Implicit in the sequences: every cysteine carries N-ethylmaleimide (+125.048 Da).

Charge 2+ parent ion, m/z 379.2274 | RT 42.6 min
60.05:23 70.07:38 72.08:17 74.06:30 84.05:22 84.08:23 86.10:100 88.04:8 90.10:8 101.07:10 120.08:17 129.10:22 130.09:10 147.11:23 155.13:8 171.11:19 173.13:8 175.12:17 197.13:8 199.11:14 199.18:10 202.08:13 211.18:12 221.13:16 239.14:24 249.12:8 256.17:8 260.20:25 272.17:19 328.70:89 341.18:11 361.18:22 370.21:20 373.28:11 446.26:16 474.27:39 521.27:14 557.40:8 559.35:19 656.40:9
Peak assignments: 70.07 is immonium P; 74.06 is a1; 84.05 is immonium E-H2O; 84.08 is immonium K-NH3; 86.10 is immonium L/I; 129.10 is y1-H2O; 130.09 is y1-NH3; 147.11 is y1; 171.11 is a2; 199.11 is b2; 260.20 is y2; 328.70 is y6++; 446.26 is y4; 559.35 is y5; 656.40 is y6
Peptide call: TPLGELK
Match confidence: secure
Runners-up: nothing close
Modifications: none; Formula: C34H60N8O11; Calculated monoisotopic mass: 756.4382 Da; Error: +2.8 ppm; Matched intensity: 56%; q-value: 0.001; Precursor neutral mass: 756.440 Da; Residues whose order the peaks leave open: G4-E5

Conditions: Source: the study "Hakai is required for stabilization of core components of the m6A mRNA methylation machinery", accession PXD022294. Material from Drosophila melanogaster was analysed. Conditions of this sample: strain: S2R+; material: cells; silac mix: Hakai knockdown (heavy) vs lacZ control knockdown (light), forward. The proteins underwent trypsin digestion. Instrument: Q Exactive Plus; fragmentation: HCD.